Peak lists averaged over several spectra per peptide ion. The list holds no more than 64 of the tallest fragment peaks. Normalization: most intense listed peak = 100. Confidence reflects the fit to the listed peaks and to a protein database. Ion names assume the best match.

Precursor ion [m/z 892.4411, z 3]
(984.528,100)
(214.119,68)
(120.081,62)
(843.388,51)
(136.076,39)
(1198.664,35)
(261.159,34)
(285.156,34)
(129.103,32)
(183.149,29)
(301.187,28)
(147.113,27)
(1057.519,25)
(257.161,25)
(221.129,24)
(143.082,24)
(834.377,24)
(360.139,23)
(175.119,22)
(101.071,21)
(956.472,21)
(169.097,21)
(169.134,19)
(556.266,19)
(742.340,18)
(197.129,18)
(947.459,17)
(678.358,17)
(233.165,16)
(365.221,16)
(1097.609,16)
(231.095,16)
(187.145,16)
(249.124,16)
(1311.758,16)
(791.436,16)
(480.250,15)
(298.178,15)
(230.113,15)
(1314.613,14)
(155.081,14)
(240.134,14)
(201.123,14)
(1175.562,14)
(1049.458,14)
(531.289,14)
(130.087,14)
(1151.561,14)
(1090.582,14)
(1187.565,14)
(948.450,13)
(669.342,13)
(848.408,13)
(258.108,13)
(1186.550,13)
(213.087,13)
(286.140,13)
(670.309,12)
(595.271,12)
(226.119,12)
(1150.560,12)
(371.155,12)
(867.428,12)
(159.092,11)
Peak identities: 147.113 (y1); 365.221 (y3); 480.250 (y4); 595.271 (y5); 742.340 (y6); 843.388 (y7); 956.472 (y8); 1057.519 (y9); 1186.550 (y10); 143.082 (b2); 214.119 (b3); 285.156 (b4); 129.103 (y1-H2O); 130.087 (y1-NH3); 201.123 (y2-NH3); 1187.565 (y22-NH3++); 257.161 (a4); 240.134 (internal AAP); 298.178 (internal PVT); 360.139 (internal Q[Deamidated]ET); 120.081 (F immonium)
Sequences that fit:
1. AAAAPVTGPLADDPIQ[Deamidated]ETITFDDFAK (0.99)
Molecular formula: C120H183N27O42 | Calculated monoisotopic mass: 2674.3014 Da | Explained intensity: 39% | Cleavages seen: 12 of 25 | Protein match: Methionine--tRNA ligase (metG, P00959) | Protein's organism: Escherichia coli | Residues the ladder does not order: P5-Q16, F24-A25

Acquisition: Sample from Escherichia coli. Tandem mass spectra were obtained by HCD.